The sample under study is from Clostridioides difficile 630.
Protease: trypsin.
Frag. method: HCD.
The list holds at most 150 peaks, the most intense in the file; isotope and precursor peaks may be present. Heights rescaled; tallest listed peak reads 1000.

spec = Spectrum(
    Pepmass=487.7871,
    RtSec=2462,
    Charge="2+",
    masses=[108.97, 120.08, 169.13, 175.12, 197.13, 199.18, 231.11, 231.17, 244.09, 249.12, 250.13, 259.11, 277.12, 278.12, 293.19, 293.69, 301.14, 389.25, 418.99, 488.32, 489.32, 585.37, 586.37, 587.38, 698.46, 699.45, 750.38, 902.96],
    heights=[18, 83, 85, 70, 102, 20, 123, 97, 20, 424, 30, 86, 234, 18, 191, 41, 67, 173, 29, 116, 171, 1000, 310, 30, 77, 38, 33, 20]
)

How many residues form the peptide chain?
8 residues in total.

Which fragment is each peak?
175.12 y1+ +R
389.25 y3+ +IT
585.37 y5+ +PV
293.19 y5++
698.46 y6+ +I
277.12 b2+ +EF
259.11 b2-H2O+
249.12 a2+
169.13 int. PV-CO
197.13 int. PV
120.08 imm. F
250.13 a2+ iso1
278.12 b2+ iso1
293.69 y5++ iso1
586.37 y5+ iso1
587.38 y5+ iso2
699.45 y6+ iso1

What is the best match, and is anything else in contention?
* EFIPVITR	0.95

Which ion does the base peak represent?
The identity of the m/z 585.37 peak is y5+: the last 5 residues (PVITR), charge 1+.

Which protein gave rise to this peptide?
Regulator of the sigma(E) factor (CD630_27290, Q183G5), residues 134 to 141.

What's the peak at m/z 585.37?
At m/z 585.37 the ion is y5+, which denotes the last 5 residues (PVITR), charge 1+.